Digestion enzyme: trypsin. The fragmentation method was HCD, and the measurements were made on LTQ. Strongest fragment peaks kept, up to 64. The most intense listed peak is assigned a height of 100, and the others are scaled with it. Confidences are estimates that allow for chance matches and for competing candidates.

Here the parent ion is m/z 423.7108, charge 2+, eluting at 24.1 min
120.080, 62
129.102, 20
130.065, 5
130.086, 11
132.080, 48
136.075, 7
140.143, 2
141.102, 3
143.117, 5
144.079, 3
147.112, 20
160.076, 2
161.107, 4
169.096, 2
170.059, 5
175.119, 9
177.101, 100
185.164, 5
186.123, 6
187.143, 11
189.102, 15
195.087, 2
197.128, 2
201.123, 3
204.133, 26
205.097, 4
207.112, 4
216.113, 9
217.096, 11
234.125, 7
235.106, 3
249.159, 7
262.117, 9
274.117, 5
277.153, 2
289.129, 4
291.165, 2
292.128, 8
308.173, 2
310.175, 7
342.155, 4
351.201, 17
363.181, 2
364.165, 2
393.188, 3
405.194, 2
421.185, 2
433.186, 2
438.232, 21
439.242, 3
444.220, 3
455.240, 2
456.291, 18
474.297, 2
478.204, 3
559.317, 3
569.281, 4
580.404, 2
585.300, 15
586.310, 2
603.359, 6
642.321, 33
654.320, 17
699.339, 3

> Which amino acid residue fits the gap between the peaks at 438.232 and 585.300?
Observed 147.068, residue mass 147.068, matched to phenylalanine (F).

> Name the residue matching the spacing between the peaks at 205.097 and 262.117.
The separation is 57.020, consistent with glycine (G) at residue mass 57.021.

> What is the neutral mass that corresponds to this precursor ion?
Evaluating 2 × (m/z − 1.00728) gives 845.407 Da.

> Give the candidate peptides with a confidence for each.
[+57.0215]-FGFSFGK - 0.90

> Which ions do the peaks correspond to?
m/z 147.112: y1
m/z 204.133: y2
m/z 351.201: y3
m/z 438.232: y4
m/z 585.300: y5
m/z 642.321: y6
m/z 205.097: b1
m/z 262.117: b2
m/z 129.102: y1-H2O
m/z 130.086: y1-NH3
m/z 186.123: y2-H2O
m/z 478.204: b4-H2O
m/z 177.101: a1
m/z 234.125: a2
m/z 207.112: FS-CO internal
m/z 217.096: FS-H2O internal
m/z 235.106: FS internal
m/z 274.117: GFS-H2O internal
m/z 292.128: GFS internal
m/z 120.080: imm(F)

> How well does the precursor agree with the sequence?
The theoretical value, m/z 423.7109, yields a relative error of -0.2 ppm.